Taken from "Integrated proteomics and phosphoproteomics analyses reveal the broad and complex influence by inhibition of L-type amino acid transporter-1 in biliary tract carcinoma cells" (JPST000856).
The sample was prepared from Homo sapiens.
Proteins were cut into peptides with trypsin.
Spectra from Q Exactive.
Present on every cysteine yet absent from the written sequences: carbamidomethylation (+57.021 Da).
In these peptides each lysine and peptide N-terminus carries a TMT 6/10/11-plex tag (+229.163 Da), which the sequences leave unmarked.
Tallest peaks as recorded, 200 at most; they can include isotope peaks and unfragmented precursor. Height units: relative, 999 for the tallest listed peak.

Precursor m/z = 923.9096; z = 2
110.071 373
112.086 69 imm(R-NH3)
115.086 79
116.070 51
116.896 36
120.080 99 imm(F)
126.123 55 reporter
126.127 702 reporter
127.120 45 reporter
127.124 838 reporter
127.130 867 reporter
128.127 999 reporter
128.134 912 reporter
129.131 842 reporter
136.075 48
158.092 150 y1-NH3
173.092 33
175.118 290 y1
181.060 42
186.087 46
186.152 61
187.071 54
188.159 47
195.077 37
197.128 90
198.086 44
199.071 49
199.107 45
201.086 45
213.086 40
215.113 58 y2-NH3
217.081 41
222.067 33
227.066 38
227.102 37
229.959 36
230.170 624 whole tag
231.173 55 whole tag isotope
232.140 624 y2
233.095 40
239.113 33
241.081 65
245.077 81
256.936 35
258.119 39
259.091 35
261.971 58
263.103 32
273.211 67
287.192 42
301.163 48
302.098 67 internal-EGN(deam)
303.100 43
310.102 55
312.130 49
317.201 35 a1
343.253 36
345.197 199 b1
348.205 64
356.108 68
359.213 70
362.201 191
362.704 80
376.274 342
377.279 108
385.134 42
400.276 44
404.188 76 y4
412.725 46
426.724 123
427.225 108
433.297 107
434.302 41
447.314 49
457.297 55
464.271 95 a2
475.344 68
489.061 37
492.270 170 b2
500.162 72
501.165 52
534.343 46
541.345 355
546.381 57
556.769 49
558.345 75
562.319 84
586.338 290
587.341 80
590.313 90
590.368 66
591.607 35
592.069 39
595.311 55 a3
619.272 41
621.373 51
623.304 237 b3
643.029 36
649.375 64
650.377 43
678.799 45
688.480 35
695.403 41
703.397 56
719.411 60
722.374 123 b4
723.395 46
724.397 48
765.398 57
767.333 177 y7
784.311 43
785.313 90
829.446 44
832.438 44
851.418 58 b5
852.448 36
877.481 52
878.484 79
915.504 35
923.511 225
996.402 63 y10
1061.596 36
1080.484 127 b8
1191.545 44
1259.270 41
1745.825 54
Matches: {"DFMVQ(deam)GGDFSEGN(deam)GR": 0.99}
Chemical formula: C75[13C]4H116N19[15N]O29S; Calculated mass: 1845.8042 Da; Mass error: +0.2 ppm; Matched intensity: 57%; Backbone bonds with an ion: 9 of 14; Species: Homo sapiens